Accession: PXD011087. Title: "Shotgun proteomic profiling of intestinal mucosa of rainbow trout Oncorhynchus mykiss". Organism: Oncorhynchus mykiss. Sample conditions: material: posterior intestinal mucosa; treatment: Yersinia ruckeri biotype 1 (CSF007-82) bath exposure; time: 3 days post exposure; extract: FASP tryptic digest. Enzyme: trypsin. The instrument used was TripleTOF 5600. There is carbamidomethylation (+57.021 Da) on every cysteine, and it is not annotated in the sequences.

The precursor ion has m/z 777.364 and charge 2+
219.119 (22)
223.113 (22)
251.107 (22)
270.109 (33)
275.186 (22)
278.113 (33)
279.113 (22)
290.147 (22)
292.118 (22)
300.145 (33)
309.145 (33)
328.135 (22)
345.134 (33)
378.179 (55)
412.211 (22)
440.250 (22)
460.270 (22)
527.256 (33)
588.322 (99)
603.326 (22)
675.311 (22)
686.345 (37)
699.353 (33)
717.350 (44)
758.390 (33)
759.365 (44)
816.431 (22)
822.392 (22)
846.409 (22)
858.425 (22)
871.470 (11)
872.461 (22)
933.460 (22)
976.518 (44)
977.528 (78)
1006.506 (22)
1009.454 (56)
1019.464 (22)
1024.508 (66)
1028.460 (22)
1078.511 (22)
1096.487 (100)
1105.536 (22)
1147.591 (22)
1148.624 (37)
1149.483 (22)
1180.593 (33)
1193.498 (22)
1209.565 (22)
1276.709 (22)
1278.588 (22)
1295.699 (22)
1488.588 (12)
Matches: {"GDATLSYEEPLCAK": 0.99}
Theoretical neutral mass: 1552.7079 Da
Intensity explained: 30%
Backbone bonds with an ion: 7 of 13
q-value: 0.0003
Order not fixed by the main ion series: G1-T4, P10-L11, C12-K14
Fragment ions:
345.134 → b4
378.179 → y3
527.256 → b6-H2O
588.322 → y5
699.353 → y6-H2O
717.350 → y6
846.409 → y7
1009.454 → y8
1096.487 → y9
1209.565 → y10